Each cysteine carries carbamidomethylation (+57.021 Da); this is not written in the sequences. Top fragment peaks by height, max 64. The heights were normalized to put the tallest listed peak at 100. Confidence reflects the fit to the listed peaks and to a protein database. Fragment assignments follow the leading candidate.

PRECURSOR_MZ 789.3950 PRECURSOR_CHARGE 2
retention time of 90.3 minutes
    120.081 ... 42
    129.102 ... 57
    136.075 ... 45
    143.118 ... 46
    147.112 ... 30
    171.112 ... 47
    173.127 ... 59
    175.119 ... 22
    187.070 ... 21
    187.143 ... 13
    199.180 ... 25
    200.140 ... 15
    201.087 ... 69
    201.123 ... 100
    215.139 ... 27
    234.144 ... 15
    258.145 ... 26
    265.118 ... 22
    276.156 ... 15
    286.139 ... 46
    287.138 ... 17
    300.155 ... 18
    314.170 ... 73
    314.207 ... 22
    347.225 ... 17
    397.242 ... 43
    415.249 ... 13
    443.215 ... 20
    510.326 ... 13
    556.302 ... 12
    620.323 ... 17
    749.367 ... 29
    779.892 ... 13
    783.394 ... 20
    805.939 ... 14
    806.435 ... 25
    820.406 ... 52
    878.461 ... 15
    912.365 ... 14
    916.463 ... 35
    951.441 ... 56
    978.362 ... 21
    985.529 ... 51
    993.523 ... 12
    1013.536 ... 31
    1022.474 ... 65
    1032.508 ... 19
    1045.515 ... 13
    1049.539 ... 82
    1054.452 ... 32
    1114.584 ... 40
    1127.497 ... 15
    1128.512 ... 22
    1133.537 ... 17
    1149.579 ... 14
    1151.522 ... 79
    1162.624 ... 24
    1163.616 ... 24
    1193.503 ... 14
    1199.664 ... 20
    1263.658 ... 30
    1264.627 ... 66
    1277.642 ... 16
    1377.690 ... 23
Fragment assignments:
- y1 +K, 147.112
- y2 +S, 234.144
- y3 +I, 347.225
- y6 +SAD, 620.323
- y7 +E, 749.367
- y8 +A, 820.406
- y9 +M, 951.441
- y10 +A, 1022.474
- y11 +E, 1151.522
- y13 +LI, 1377.690
- b2 +AE, 201.087
- b3 +L, 314.170
- b5 +IE, 556.302
- y1-H2O, 129.102
- internal-ADI, 300.155
Proposed sequence: AELIEAMAESADISK
Probability correct: 90%
Modifications: none
Chemical formula: C66H112N16O26S
Monoisotopic mass: 1576.7654 Da
Matched intensity: 30%
Precursor neutral mass: 1576.775 Da

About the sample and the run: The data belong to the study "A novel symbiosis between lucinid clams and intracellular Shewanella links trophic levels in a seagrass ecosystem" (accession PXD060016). Metaproteomic study of gill tissue from the lucinid clam Loripes orbiculatus collected in intertidal seagrass meadows at two sites, characterising the sulfur-oxidizing symbiont and a novel intracellular Shewanella symbiont. Twenty specimens (10 per site) were analysed. Recorded for this sample: organism: Loripes orbiculatus with symbionts (Candidatus Thiodiazotropha taylori, Shewanella sp.); material: gill tissue; setting: intertidal seagrass sediment. The digesting enzyme was trypsin. The peptide ions were fragmented by HCD; the mass spectrometer was Q Exactive HF.